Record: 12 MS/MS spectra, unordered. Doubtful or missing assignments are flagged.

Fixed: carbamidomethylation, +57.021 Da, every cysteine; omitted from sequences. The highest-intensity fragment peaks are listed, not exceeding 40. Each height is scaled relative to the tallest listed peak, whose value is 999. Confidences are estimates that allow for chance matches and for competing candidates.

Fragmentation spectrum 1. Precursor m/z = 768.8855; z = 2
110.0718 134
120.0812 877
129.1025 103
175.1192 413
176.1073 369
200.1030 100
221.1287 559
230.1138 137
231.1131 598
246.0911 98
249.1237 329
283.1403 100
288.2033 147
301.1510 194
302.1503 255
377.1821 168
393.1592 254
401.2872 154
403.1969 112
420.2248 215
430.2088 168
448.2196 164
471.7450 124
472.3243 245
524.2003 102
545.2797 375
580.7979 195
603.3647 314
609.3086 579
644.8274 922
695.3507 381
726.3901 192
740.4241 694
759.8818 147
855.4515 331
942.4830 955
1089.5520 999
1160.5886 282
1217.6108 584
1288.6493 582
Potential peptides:
1. FTAGAFSDHMALLR 99%
Calculated mass: 1535.7555 Da
Annotated peaks: 1089.5520 is y_9 | 942.4830 is y_8 | 644.8274 is y_12^2+ | 120.0812 is imm(F) | 740.4241 is y_6 | 231.1131 is b_2-18 | 1217.6108 is y_11 | 1288.6493 is y_12 | 609.3086 is y_11^2+ | 221.1287 is a_2 | 175.1192 is y_1 | 695.3507 is y_13^2+ | 545.2797 is y_9^2+ | 855.4515 is y_7 | 249.1237 is b_2 | 603.3647 is y_5 | 1160.5886 is y_10 | 302.1503 is b_3-18 | 472.3243 is y_4 | 420.2248 is a_5 | 580.7979 is y_10^2+ | 301.1510 is int. TAGA | 430.2088 is b_5-18 | 377.1821 is b_4 | 448.2196 is b_5 | 401.2872 is y_3 | 759.8818 is parent-18^2+ | 288.2033 is y_2 | 230.1138 is int. TAG | 110.0718 is imm(H) | 471.7450 is y_8^2+ | 200.1030 is int. AGA

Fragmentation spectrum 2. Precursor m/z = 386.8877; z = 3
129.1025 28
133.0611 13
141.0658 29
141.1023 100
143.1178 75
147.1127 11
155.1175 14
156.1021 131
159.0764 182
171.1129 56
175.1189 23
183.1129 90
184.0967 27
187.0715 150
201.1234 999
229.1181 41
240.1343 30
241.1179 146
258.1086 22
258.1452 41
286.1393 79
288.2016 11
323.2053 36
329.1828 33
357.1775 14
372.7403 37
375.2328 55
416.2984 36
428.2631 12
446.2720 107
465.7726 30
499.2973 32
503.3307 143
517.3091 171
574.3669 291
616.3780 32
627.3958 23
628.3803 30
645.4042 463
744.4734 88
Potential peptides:
1. DIN[+0.9840]AVAASLRK 99%
Calculated mass: 1157.6404 Da
Annotated peaks: 201.1234 is a_2 | 645.4042 is y_6 | 574.3669 is y_5 | 159.0764 is int. AS | 187.0715 is int. N[+0.9840]A | 503.3307 is y_4 | 744.4734 is y_7 | 286.1393 is int. N[+0.9840]AV | 143.1178 is int. AV-28 | 171.1129 is int. AV | 229.1181 is b_2 | 372.7403 is y_7^2+ | 416.2984 is y_3 | 323.2053 is y_6^2+ | 329.1828 is int. VAAS | 465.7726 is y_9^2+ | 628.3803 is y_6-17 | 141.0658 is int. AS-18 | 129.1025 is y_1-18 | 627.3958 is y_6-18 | 357.1775 is int. N[+0.9840]AVA | 428.2631 is int. ASLR | 147.1127 is y_1

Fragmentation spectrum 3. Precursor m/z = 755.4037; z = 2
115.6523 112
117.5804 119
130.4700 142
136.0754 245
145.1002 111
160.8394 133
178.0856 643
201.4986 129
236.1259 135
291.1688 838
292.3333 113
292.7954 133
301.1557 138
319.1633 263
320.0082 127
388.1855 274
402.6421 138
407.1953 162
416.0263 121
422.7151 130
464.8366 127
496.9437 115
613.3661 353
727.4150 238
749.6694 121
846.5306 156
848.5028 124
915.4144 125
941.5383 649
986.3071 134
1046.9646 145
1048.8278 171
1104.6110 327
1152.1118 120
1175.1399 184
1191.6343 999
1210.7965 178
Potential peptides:
1. [+42.0106]-YLSYTLNPDLIR 90%
Calculated mass: 1508.7875 Da
Annotated peaks: 1191.6343 is y_10 | 291.1688 is a_2 | 941.5383 is y_8 | 178.0856 is a_1 | 613.3661 is y_5 | 1104.6110 is y_9 | 388.1855 is b_3-18 | 319.1633 is b_2 | 136.0754 is imm(Y) | 727.4150 is y_6 | 301.1557 is b_2-18

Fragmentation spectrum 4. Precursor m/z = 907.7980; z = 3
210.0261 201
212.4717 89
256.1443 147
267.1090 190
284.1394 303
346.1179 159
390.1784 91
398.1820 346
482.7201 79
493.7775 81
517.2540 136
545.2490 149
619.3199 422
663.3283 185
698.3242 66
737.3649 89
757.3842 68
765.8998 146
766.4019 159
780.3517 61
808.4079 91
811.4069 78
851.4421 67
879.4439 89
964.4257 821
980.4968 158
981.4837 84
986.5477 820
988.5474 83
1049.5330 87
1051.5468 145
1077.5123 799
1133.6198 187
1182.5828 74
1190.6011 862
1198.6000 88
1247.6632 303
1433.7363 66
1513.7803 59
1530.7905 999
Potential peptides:
1. HEPVGVCGQIIPWNFPLLMQAWK selected as M+1 90%
Calculated mass: 2719.3767 Da
Annotated peaks: 1530.7905 is y_12 | 1190.6011 is b_11 | 964.4257 is b_9 | 986.5477 is y_8 | 1077.5123 is b_10 | 619.3199 is b_6 | 398.1820 is int. PWN | 284.1394 is int. PW | 1247.6632 is y_10 | 267.1090 is b_2 | 1133.6198 is y_9 | 663.3283 is y_5 | 766.4019 is y_12^2+ iso1 | 346.1179 is int. CGQ | 545.2490 is int. PWNF | 256.1443 is int. PW-28 | 765.8998 is y_12^2+ | 1051.5468 is y_17^2+ | 390.1784 is b_7^2+ | 737.3649 is b_13^2+ | 493.7775 is y_8^2+ | 482.7201 is b_9^2+ | 757.3842 is y_12-17^2+ | 1433.7363 is y_11 | 1513.7803 is y_12-17

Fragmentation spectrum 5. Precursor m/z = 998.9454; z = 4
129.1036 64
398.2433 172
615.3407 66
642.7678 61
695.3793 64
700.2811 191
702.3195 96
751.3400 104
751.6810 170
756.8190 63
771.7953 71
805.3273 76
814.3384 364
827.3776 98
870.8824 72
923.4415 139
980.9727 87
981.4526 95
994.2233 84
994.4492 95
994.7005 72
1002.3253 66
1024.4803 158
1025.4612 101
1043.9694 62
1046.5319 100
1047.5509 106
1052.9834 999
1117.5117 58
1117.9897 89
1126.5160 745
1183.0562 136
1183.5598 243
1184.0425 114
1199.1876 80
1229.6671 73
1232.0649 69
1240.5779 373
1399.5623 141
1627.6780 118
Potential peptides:
1. KPATPAEDDEDDDIDLFGSDNEEEDKEAAQLREER selected as M+1 90%
Calculated mass: 3990.7363 Da
Annotated peaks: 1052.9834 is y_18^2+ | 1126.5160 is y_19^2+ | 1240.5779 is y_21^2+ | 814.3384 is b_15^2+ | 1183.5598 is y_20^2+ iso1 | 700.2811 is b_13^2+ | 398.2433 is b_4 | 751.6810 is y_19^3+ iso1 | 1024.4803 is y_17^2+ | 1399.5623 is b_13 | 923.4415 is y_15^2+ | 1183.0562 is y_20^2+ | 1627.6780 is b_15 | 751.3400 is y_19^3+ | 827.3776 is y_21^3+ | 702.3195 is y_18^3+ | 994.4492 is parent-17^4+ | 1117.9897 is y_19-17^2+ | 805.3273 is b_15-18^2+ | 1229.6671 is y_10 | 870.8824 is b_16^2+ | 994.7005 is parent-17^4+ iso1 | 1232.0649 is y_21-17^2+ | 615.3407 is y_10^2+ | 695.3793 is b_7 | 756.8190 is b_14^2+ | 1043.9694 is y_18-18^2+ | 642.7678 is b_12^2+ | 1117.5117 is y_19-18^2+

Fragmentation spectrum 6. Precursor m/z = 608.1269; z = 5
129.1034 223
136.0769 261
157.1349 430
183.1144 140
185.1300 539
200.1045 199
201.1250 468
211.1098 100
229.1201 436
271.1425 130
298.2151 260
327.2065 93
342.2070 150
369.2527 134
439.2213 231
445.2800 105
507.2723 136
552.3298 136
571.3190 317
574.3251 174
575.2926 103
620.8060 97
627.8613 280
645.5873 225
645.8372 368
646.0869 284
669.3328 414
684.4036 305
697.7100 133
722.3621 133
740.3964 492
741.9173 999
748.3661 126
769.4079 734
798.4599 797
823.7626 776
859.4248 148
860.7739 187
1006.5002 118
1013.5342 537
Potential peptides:
1. ALIAAQYSGAQVRVLSAPPHFHFGQTNR 99%
Calculated mass: 3035.5842 Da
Annotated peaks: 823.7626 is y_22^3+ | 769.4079 is y_21^3+ | 185.1300 is b_2 | 740.3964 is y_20^3+ | 201.1250 is int. LS | 157.1349 is a_2 | 669.3328 is y_11^2+ | 136.0769 is imm(Y) | 298.2151 is b_3 | 200.1045 is int. AQ | 859.4248 is y_7 | 183.1144 is int. LS-18 | 369.2527 is b_4 | 697.7100 is y_18^3+ | 722.3621 is y_6 | 271.1425 is int. AAQ | 748.3661 is y_13^2+ | 1006.5002 is y_8 | 575.2926 is y_5 | 620.8060 is y_10^2+

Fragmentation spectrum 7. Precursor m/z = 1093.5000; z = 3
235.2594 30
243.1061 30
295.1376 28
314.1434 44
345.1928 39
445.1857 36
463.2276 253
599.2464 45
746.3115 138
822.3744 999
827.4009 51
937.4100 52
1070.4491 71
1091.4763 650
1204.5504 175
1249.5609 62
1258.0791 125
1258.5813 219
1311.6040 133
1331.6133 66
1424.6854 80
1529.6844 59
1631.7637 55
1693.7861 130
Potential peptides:
1. SNTGGQAFPQCVFDHWQILPGDPFDNSSR selected as M+1 80%
Annotated peaks: 822.3744 is y_7 | 1091.4763 is y_10 | 463.2276 is y_4 | 1258.5813 is y_21^2+ iso1 | 1204.5504 is y_11 | 746.3115 is b_8-17 | 1258.0791 is y_21^2+ | 1331.6133 is y_22^2+ | 1249.5609 is y_21-17^2+ | 937.4100 is y_8 | 599.2464 is b_7-17

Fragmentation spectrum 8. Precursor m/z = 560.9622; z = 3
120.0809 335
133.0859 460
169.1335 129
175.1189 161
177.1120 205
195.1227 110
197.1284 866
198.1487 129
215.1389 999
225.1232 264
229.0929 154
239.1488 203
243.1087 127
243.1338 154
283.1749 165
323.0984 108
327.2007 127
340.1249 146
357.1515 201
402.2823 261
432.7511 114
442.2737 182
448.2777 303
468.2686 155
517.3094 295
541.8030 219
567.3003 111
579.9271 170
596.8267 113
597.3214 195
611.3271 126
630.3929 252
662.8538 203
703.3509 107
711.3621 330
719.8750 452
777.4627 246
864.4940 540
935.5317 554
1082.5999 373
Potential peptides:
1. [+42.0106]-SLNNQFASFIDKVR 99%
Calculated mass: 1679.8631 Da
Annotated peaks: 215.1389 is a_2 | 935.5317 is y_8 | 864.4940 is y_7 | 719.8750 is y_12^2+ | 1082.5999 is y_9 | 120.0809 is imm(F) | 711.3621 is y_12-17^2+ | 517.3094 is y_4 | 225.1232 is b_2-18 | 402.2823 is y_3 | 630.3929 is y_5 | 777.4627 is y_6 | 541.8030 is y_9^2+ | 662.8538 is y_11^2+ | 357.1515 is int. NNQ | 597.3214 is y_10-17^2+ | 175.1189 is y_1 | 468.2686 is y_8^2+ | 229.0929 is int. NN | 243.1338 is b_2 | 243.1087 is int. NQ | 432.7511 is y_7^2+ | 596.8267 is y_10-18^2+

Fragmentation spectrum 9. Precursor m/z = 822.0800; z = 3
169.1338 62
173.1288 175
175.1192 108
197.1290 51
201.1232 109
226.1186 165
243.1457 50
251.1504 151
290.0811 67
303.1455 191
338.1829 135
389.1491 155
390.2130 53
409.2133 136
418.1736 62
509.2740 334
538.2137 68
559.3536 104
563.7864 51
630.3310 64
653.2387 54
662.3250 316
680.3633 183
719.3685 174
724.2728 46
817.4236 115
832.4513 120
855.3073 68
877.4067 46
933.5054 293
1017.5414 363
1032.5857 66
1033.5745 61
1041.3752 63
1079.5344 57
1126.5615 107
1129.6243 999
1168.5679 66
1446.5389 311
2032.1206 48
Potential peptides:
1. KCEVLCSQSN[+0.9840]KPVTLTVEQSR 55%
2. KCEVLCSQ[+0.9840]SNKPVTLTVEQSR 40%
Annotated peaks (first sequence): 1129.6243 is y_10 | 933.5054 is y_8 | 719.3685 is y_6 | 389.1491 is int. CEV | 832.4513 is y_7 | 175.1192 is y_1 | 1032.5857 is y_9 | 1168.5679 is y_20^2+ | 630.3310 is b_5 | 418.1736 is b_3 | 1079.5344 is y_19-18^2+ | 390.2130 is y_3 | 877.4067 is b_7

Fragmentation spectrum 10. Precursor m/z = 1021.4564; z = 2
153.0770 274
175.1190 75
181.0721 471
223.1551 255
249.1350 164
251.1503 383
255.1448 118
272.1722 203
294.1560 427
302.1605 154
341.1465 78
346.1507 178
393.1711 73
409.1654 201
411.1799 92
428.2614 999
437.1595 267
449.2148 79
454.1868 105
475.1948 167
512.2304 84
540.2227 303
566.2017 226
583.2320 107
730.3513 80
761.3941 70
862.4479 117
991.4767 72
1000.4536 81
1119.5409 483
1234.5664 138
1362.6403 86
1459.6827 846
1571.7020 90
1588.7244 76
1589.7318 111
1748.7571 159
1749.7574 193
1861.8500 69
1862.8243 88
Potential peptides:
1. [+43.0058]-HLCEPGADGAETFADGVPR 99%
Calculated mass: 2040.8960 Da
Annotated peaks: 428.2614 is y_4 | 1459.6827 is y_15 | 1119.5409 is y_11 | 181.0721 is b_1 | 294.1560 is b_2 | 153.0770 is a_1 | 272.1722 is y_2 | 1749.7574 is y_17 iso1 | 1748.7571 is y_17 | 1234.5664 is y_12 | 255.1448 is y_2-17 | 862.4479 is y_8 | 1589.7318 is y_16 iso1 | 583.2320 is b_4 | 454.1868 is b_3 | 1571.7020 is y_16-17 | 1362.6403 is y_14 | 730.3513 is y_15^2+ | 341.1465 is int. PGAD | 1588.7244 is y_16 | 175.1190 is y_1 | 991.4767 is y_9 | 761.3941 is y_7 | 1861.8500 is y_18

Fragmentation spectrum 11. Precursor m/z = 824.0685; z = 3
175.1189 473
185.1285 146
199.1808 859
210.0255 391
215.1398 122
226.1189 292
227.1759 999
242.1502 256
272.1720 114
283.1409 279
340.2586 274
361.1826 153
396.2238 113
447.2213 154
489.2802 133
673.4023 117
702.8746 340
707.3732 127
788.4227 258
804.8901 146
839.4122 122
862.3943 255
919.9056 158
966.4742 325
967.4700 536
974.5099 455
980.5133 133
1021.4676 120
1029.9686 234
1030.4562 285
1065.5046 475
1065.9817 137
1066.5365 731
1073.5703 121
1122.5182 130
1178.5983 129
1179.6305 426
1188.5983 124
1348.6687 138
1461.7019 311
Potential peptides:
1. LLLAGYDDFNCNVWDALKADR selected as M+1 90%
Calculated mass: 2468.1794 Da
Annotated peaks: 227.1759 is b_2 | 199.1808 is a_2 | 175.1189 is y_1 | 974.5099 is y_8 | 1461.7019 is y_12 | 340.2586 is b_3 | 788.4227 is y_7 | 242.1502 is int. LAG | 862.3943 is y_14^2+ | 1029.9686 is y_17^2+ | 919.9056 is y_15^2+ | 361.1826 is y_3 | 185.1285 is int. LA | 804.8901 is y_13^2+ | 489.2802 is y_4 | 1073.5703 is y_9 | 673.4023 is y_6

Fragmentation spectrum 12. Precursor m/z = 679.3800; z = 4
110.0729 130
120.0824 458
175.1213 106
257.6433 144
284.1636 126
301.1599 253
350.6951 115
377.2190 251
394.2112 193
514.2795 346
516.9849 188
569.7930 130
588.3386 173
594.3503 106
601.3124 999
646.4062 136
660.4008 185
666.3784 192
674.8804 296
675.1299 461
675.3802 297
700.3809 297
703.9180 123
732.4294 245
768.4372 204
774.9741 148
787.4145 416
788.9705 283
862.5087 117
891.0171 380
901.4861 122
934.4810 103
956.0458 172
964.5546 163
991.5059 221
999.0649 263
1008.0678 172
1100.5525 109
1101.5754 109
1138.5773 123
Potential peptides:
1. STLLKRLLQEHSGIFGFSVSHTTR 99%
Calculated mass: 2713.4664 Da
Annotated peaks: 601.3124 is y_5 | 675.1299 is parent-17^4+ | 120.0824 is imm(F) | 787.4145 is y_7 | 891.0171 is b_16^2+ | 514.2795 is y_4 | 700.3809 is y_6 | 675.3802 is parent-17^4+ iso1 | 674.8804 is parent-18^4+ | 788.9705 is b_14^2+ | 999.0649 is b_18-18^2+ | 301.1599 is y_5^2+ | 377.2190 is y_3 | 732.4294 is b_13^2+ | 991.5059 is y_9 | 394.2112 is y_7^2+ | 660.4008 is b_11^2+ | 956.0458 is b_17-17^2+ | 1008.0678 is b_18^2+ | 964.5546 is b_17^2+ | 257.6433 is y_4^2+ | 569.7930 is y_10^2+ | 110.0729 is imm(H) | 284.1636 is b_3-18 | 703.9180 is b_12^2+ | 1138.5773 is y_10 | 862.5087 is b_15^2+ | 350.6951 is y_6^2+ | 175.1213 is y_1 | 594.3503 is b_16^3+ | 934.4810 is y_8

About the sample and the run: The sample is from Homo sapiens. Peptides were produced with trypsin as the protease. Fragmentation = HCD.